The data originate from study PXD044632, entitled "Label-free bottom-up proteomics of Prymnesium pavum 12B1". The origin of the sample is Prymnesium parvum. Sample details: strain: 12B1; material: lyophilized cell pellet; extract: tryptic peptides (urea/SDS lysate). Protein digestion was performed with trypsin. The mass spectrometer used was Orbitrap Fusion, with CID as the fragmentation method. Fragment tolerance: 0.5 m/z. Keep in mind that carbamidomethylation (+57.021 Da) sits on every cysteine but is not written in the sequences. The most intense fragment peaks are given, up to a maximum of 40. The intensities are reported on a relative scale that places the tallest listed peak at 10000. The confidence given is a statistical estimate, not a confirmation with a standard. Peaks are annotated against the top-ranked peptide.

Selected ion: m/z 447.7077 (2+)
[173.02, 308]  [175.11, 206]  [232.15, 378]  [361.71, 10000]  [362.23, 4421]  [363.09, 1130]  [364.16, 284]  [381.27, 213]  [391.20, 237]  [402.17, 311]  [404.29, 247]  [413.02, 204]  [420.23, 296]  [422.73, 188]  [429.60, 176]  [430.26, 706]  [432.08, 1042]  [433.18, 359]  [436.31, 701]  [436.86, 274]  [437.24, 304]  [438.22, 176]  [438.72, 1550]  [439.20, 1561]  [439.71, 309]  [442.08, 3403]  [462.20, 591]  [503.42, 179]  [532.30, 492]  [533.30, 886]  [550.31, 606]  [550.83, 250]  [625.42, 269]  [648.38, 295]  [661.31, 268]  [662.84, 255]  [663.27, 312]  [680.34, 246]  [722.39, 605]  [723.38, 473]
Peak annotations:
| m/z | ion |
|---|---|
| 175.11 | y1 +R |
| 232.15 | y2 +G |
| 462.20 | y4 +VM |
| 625.42 | y5 +Y |
| 722.39 | y6 +P |
| 361.71 | y6++ |
| 173.02 | b2 +GD |
| 433.18 | b4 +PY |
| 532.30 | b5 +V |
| 663.27 | b6 +M |
| 438.72 | parent-H2O++ |
Ranked matches: {"GDPYVMGR": 0.99}
PTMs: none
Calculated monoisotopic mass: 893.4065 Da
Mass error: -6.4 ppm
Share of listed intensity explained: 43%
From protein: Urease (AB1Y20_023302, A0AB34JCS5)
Observed mass: 893.401 Da
Order not shown by the fragments: G1-D2